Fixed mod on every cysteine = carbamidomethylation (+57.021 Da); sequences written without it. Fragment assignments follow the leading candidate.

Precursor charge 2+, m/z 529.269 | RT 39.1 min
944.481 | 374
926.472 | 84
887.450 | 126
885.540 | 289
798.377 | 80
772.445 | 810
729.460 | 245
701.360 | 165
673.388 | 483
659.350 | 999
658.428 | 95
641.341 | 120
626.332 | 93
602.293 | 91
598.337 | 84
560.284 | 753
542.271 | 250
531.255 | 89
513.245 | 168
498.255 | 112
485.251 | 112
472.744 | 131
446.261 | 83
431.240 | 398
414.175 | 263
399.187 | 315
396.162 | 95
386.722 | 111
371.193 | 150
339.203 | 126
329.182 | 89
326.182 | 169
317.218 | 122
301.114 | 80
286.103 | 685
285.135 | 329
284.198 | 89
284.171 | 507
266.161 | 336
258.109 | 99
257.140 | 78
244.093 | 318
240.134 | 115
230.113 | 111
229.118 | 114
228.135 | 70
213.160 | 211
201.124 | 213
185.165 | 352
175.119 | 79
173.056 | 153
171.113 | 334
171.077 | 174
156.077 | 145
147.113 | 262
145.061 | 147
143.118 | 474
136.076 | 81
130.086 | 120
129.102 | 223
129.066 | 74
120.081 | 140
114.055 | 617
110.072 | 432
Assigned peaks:
| m/z | ion |
|---|---|
| 110.072 | imm. H |
| 114.055 | b1 |
| 120.081 | imm. F |
| 129.102 | y1-H2O |
| 130.086 | y1-NH3 |
| 145.061 | internal-GD-CO |
| 147.113 | y1 |
| 171.077 | b2 |
| 173.056 | internal-GD |
| 185.165 | internal-LV-CO |
| 201.124 | internal-DL-CO |
| 213.160 | internal-LV |
| 229.118 | internal-DL |
| 257.140 | internal-FH-CO |
| 258.109 | a3 |
| 266.161 | y2-H2O |
| 284.171 | y2 |
| 285.135 | internal-FH |
| 286.103 | b3 |
| 371.193 | a4 |
| 386.722 | y6^2+ |
| 399.187 | b4 |
| 414.175 | internal-EFH |
| 431.240 | y3 |
| 472.744 | y8^2+ |
| 498.255 | b5 |
| 513.245 | internal-VEFH |
| 542.271 | y4-H2O |
| 560.284 | y4 |
| 641.341 | y5-H2O |
| 659.350 | y5 |
| 926.472 | y8-H2O |
| 944.481 | y8 |
Top candidate: [+42.0106]-AGDLVEFHK
Assignment confidence: very strong
Could also be: nothing close
Modifications: acetylation on the N-terminus; Calculated mass: 1056.5240 Da; Cleavages seen: 8 of 8; Protein match: Ectonucleotide pyrophosphatase/phosphodiesterase family member 7 (ENPP7, Q6UWV6); Protein positions: 256-264; Taxon: Homo sapiens; Neutral mass: 1056.523 Da; Residues the ladder does not order: none

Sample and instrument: Species: Homo sapiens. The proteins were cleaved with trypsin. Fragmentation mode: HCD.